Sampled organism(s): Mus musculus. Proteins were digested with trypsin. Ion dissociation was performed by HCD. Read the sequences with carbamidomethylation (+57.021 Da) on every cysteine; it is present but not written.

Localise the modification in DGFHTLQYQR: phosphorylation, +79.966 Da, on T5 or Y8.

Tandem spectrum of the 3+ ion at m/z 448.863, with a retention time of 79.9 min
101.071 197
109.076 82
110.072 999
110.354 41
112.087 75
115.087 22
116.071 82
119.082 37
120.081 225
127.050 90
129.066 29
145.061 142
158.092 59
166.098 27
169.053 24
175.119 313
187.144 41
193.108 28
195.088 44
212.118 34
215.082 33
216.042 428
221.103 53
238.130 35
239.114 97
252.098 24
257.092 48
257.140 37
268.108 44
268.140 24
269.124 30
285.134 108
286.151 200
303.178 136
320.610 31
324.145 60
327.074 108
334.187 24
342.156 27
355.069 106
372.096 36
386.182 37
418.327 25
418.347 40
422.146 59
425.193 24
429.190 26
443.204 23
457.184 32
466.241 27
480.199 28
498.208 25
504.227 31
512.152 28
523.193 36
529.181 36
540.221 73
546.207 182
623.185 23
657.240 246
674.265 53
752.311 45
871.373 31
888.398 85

Supporting ion data: y3 at 546.207 and y4 at 674.265. Fit: Y8, not T5. With the modification at Y8, the peptide reads DGFHTLQY[+79.9663]QR.

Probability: 99%
Annotated peaks: 101.07 -> imm Q, 110.07 -> imm H, 112.09 -> imm R-NH3, 120.08 -> imm F, 145.06 -> a2, 158.09 -> y1-NH3, 175.12 -> y1, 216.04 -> imm Y(ph), 221.10 -> HT-H2O internal, 239.11 -> HT internal, 257.14 -> FH-CO internal, 285.13 -> FH internal, 286.15 -> y2-NH3, 303.18 -> y2, 342.16 -> GFH internal, 372.10 -> QY[+79.9663] internal, 386.18 -> FHT internal, 429.19 -> a4, 443.20 -> GFHT internal, 457.18 -> b4, 504.23 -> y7-H2O 2+, 529.18 -> y3-NH3, 540.22 -> b5-H2O, 546.21 -> y3, 657.24 -> y4-NH3, 674.27 -> y4, 871.37 -> y6-NH3, 888.40 -> y6